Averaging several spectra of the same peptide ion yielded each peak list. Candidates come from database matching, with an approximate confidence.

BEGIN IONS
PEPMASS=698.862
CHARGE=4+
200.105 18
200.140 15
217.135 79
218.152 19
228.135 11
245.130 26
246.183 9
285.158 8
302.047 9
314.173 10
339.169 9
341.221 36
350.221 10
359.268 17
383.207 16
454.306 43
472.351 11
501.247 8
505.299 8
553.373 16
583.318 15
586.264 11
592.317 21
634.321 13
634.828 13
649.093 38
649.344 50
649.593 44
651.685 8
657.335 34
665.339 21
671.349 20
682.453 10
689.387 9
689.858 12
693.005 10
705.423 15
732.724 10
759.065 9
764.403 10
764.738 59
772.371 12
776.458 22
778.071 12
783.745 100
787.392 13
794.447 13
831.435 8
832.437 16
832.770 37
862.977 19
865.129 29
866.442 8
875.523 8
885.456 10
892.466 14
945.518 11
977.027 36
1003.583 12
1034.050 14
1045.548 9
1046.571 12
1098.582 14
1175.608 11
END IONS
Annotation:
* 200.11 = b3
* 200.14 = y2-H2O
* 218.15 = y2
* 228.14 = int GAV
* 501.25 = b6
* 505.30 = y5
* 649.09 = y26(4+)
* 649.34 = y26(4+) iso1
* 649.59 = y26(4+) iso2
* 651.69 = y19(3+)
* 705.42 = y7
* 764.74 = y23(3+)
* 776.46 = y8
* 783.75 = y24(3+)
* 794.45 = y16(2+)
* 832.77 = y25(3+)
* 862.98 = y17(2+)
* 865.13 = y26(3+)
* 875.52 = y9
* 977.03 = y19(2+)
* 1003.58 = y11
* 1034.05 = y20(2+)
Ranking:
#1 AGAPFGPGANPMHGRDQKGAVASLTSVAK	99%
Modifications: none
Elemental formula: C120H194N38O37S
Monoisotopic mass: 2791.4188 Da
Protein: Formate acetyltransferase 1 (pflB, P09373)
Protein positions: 626-654
Organism: Escherichia coli
Order not shown by the fragments: A1-A3, P7-A9, P11-M12, G14-K18, G19-A20, S23-L24, T25-V27, A28-K29

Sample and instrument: Organism of origin: Escherichia coli. Frag. method: HCD.